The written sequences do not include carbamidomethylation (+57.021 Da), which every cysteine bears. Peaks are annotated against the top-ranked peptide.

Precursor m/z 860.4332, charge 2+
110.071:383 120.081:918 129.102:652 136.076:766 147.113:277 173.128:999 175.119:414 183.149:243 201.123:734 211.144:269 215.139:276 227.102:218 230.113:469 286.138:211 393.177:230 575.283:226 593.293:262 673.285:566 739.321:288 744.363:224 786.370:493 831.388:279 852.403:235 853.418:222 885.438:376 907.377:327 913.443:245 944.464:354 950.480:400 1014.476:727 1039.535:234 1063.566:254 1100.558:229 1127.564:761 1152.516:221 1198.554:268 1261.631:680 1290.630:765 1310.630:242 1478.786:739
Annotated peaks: y1 +K at 147.113, y5 at 673.285, y6 +L at 786.370, y7 +V at 885.438, y9 +VE[Methyl] at 1127.564, y10 +Y at 1290.630, b2 +SI at 201.123, b5 +TQY at 593.293, y1-H2O at 129.102, y9-CH4SO at 1063.566, b5-H2O at 575.283, a2 at 173.128, TQY internal at 393.177, Y immonium at 136.076
Potential peptides:
#1 SITQYVE[Methyl]VLSYM[Oxidation]EK 30%
Neutral mass: 1718.852 Da

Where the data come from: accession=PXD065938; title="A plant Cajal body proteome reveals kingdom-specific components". Sampled organism(s): Nicotiana benthamiana. Sample conditions: material: leaf nuclear fractions and isolated Cajal bodies; extract: fluorescence-activated sorted nuclei and particles, crosslink reversed; method: label-free, Orbitrap Exploris 480, top20 HCD; pooled peak list. Protein digestion was performed with trypsin. Note that fragments of known charge are reported as if singly charged.